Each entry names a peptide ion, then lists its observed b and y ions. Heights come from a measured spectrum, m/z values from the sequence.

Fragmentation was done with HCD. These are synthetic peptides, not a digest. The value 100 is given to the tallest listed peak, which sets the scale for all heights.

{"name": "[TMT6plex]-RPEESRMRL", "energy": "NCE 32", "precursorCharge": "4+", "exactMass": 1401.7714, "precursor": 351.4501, "mass_to_charge": [331.6920,306.6870,509.2609,371.2083,419.2435,193.6393,396.2133,460.7346,328.8523,414.7243,288.2030,558.2951,132.1019,339.8430,424.5662,372.5325], "y": [100,52,52,44,44,40,36,32,28,20,12,12,8,8,8,4], "ann": ["y5++","b3++","y8++","b4++","y3","b1++","y6++","y7++","b6+++","b5++","y2","b7++","y1","y8+++","b8+++","b7+++"]}

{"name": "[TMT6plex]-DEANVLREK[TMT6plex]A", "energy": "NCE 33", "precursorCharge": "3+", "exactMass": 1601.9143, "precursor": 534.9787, "mass_to_charge": [659.3198,565.3481,576.3555,629.8694,758.3882,345.1971,447.3128,474.2397], "y": [100,67,67,67,67,33,33,33], "ann": ["b4","y8++","y3","y9++","b5","b1","y2","b2"]}

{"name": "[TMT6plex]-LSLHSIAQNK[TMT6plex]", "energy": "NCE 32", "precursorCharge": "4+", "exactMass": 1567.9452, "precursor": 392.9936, "mass_to_charge": [384.2343,376.2757,476.2949,440.7763,490.3187,340.7183,767.4613,680.4293,430.2863,540.3242,343.2543,543.3704,951.5825,880.5453], "y": [100,62,39,37,37,22,8,7,5,5,4,4,2,1], "ann": ["b5++","y1","b7++","b6++","y2","b4++","b5","b4","b2","b8++","b1","b3","b7","b6"]}

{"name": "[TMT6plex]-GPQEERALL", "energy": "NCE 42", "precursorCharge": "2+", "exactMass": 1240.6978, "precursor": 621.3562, "mass_to_charge": [641.3456,463.7483,512.3030,287.1917,601.3668,770.3882,472.3242,955.5208,499.2668,245.1860,555.8089,478.2640,132.1019,730.4094,384.2444,858.4680,926.4893], "y": [100,96,82,73,67,48,47,35,22,19,14,13,12,11,8,7,4], "ann": ["b4","b6++","b3","b1","y5","b5","y4","y8","b7++","y2","b8++","y8++","y1","y6","b2","y7","b6"]}

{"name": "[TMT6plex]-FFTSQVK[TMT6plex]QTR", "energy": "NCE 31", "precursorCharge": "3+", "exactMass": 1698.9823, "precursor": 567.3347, "mass_to_charge": [763.4426,648.8895,662.3828,175.1190,712.9188,840.4453,377.2386,625.3547,588.8485,524.3070,712.3867,538.3247,430.7794,276.1666,494.8087,404.2252,761.4831,939.5137,381.2452,860.5515,1075.6421,1176.6898,1323.7582], "y": [100,85,84,82,53,39,35,30,29,27,22,17,10,9,9,7,7,7,6,5,4,3,3], "ann": ["b9++","b7++","y9++","y1","b8++","b5","b1","b3","y8++","b2","b4","y7++","y5++","y2","y6++","y3","y4","b6","y4++","y5","y7","y8","y9"]}

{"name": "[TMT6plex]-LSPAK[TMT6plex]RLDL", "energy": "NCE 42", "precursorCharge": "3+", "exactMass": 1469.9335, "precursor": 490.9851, "mass_to_charge": [430.2863,478.3207,343.2543,564.8505,521.3345,247.1288,132.1019,598.3762,516.3140,1041.6617,1128.6938,437.2896,527.3391,944.6090], "y": [100,51,41,35,17,12,9,9,5,4,4,2,2,2], "ann": ["b2","b5++","b1","y8++","y7++","y2","y1","b4","y4","y7","y8","y5++","b3","y6"]}